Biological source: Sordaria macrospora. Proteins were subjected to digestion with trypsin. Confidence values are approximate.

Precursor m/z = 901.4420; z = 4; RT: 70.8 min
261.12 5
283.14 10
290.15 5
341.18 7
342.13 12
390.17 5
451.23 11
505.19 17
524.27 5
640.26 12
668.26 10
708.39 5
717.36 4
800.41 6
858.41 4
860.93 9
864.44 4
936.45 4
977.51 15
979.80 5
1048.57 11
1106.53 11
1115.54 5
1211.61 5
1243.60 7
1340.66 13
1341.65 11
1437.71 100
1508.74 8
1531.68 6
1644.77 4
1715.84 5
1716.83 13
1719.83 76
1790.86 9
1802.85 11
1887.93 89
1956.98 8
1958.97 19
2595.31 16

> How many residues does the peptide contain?
Number of residues: 32.

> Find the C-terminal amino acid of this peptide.
Arginine, written R.

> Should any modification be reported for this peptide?
No reportable modification.

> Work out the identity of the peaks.
- y2, 290.15
- y6, 717.36
- y8, 977.51
- y9, 1106.53
- y10, 1243.60
- y11, 1340.66
- y12, 1437.71
- y13, 1508.74
- y15, 1719.83
- y16, 1790.86
- y17, 1887.93
- y18, 1958.97
- y24, 2595.31
- b2, 261.12
- b3, 390.17
- b4, 505.19
- b5, 668.26
- b13, 1531.68
- b14, 1644.77
- b15, 1715.84
- b15²⁺, 858.41
- a5, 640.26
- APN internal, 283.14
- PDK internal, 341.18
- PED internal, 342.13
- PAPNA internal, 451.23

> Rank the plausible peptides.
YPEDYPDKPPSLELAPAPNAPPHEFINIAEDR
Confidence: 99%
Also possible: none found

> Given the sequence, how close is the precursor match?
Using the theoretical m/z of 901.4414, one obtains an error of +0.7 ppm.

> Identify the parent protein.
RWD domain-containing protein (SMACR_04245, A0A8S8ZSG6), residues 54 to 85.

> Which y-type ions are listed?
y2, y6, y8, y9, y10, y11, y12, y13, y15, y16, y17, y18 and y24.

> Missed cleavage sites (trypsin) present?
No site was missed.